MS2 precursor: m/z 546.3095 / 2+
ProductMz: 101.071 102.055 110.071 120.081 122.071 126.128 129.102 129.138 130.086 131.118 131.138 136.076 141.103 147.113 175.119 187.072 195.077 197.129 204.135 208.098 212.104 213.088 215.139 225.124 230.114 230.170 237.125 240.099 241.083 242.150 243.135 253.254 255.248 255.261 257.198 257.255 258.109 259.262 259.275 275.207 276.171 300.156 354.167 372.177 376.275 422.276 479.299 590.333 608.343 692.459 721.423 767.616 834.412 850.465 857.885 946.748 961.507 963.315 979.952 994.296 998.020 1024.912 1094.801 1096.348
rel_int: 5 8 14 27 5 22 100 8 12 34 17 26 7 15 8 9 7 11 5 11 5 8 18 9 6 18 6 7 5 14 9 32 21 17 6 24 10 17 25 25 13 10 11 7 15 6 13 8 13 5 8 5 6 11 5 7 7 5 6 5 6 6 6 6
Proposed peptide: IQEIEGFKK, confident
PTMs: none; Elemental formula: C50H82N12O15; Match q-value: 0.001; Measured neutral mass: 1090.604 Da; Order not fixed by the main ion series: I1-Q2
Annotation: {"129.102": "y(1)-H2O", "120.081": "immonium F", "275.207": "y(2)", "147.113": "y(1)", "242.150": "b(2)", "479.299": "y(4)", "608.343": "y(5)", "130.086": "y(1)-NH3", "354.167": "b(3)-NH3", "850.465": "y(7)", "300.156": "int. IEG", "225.124": "b(2)-NH3", "102.055": "immonium E", "590.333": "y(5)-H2O", "721.423": "y(6)", "961.507": "y(8)-NH3", "372.177": "int. EIE", "257.198": "y(2)-H2O", "422.276": "y(3)", "101.071": "immonium Q"}

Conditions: The specimen is from Mytilus galloprovincialis. Protease: trypsin. Data were collected on LTQ Orbitrap Elite.